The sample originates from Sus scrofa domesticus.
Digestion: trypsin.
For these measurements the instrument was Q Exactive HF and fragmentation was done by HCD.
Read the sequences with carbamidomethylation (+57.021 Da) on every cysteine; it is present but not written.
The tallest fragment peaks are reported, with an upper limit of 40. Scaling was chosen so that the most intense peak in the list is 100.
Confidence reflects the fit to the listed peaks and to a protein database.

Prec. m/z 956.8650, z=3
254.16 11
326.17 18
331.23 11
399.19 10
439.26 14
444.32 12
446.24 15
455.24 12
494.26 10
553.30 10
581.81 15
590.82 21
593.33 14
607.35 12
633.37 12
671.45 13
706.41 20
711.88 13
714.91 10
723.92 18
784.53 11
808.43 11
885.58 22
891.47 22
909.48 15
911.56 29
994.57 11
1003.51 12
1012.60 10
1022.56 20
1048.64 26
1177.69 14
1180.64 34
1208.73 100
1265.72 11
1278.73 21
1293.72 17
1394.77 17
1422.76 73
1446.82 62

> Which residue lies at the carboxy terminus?
Lysine, K.

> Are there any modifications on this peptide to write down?
None to report.

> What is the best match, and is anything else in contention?
PRPGVTEATITGLEPATEYTIQVIALK, 99%

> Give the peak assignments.
254.16,b2
331.23,y3
399.19,int(EPAT)
444.32,y4
446.24,b9-H2O^2+
455.24,b9^2+
553.30,b11-H2O^2+
581.81,b12-H2O^2+
590.82,b12^2+
671.45,y6
711.88,b14^2+
714.91,y13-H2O^2+
723.92,y13^2+
784.53,y7
808.43,b8
885.58,y8
891.47,b9-H2O
909.48,b9
994.57,a10
1022.56,b10
1048.64,y9
1177.69,y10
1180.64,b12
1265.72,a13
1278.73,y11
1293.72,b13
1394.77,a14
1422.76,b14
1446.82,y13

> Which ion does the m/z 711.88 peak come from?
You are looking at b14^2+ at m/z 711.88, which corresponds to the first 14 residues (PRPGVTEATITGLE), charge 2+.

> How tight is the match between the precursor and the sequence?
We calculate m/z 956.8621, so the error is +3.0 ppm.